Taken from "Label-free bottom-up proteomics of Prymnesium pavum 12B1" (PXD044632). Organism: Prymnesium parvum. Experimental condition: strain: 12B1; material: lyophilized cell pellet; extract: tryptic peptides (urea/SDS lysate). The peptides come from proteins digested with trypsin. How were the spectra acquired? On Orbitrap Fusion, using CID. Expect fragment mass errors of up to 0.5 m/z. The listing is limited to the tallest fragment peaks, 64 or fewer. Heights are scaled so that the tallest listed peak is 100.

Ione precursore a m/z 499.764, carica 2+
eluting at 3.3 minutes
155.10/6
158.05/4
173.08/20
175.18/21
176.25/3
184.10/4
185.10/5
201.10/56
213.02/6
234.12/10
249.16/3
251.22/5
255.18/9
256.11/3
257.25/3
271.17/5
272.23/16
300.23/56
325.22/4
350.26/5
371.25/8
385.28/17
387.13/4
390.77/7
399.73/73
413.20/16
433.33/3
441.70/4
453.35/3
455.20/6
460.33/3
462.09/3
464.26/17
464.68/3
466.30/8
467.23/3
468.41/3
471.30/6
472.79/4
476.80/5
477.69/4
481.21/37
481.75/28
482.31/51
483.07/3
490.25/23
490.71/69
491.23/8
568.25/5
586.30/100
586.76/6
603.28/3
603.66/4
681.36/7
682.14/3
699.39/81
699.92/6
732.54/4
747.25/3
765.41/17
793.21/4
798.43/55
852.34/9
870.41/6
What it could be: {"AEVISQHSK": "almost certain"}
Elemental formula: C42H71N13O15 | Calculated monoisotopic mass: 997.5193 Da | Explained intensity: 70% | Bonds covered: 7 of 8 | Protein: EF-hand domain-containing protein (AB1Y20_003439, A0AB34JBP1) | Location: 169-177 | Taxon: Prymnesium parvum | Residues whose order the peaks leave open: S5-Q6
Peaks accounted for:
173.08 a2
201.10 b2
234.12 y2
272.23 a3
300.23 b3
371.25 y3
385.28 a4
399.73 y7^2
413.20 b4
464.26 y8^2
482.31 b5-H2O
490.71 prec-H2O^2
568.25 y5-H2O
586.30 y5
681.36 y6-H2O
699.39 y6
765.41 b7
798.43 y7
852.34 b8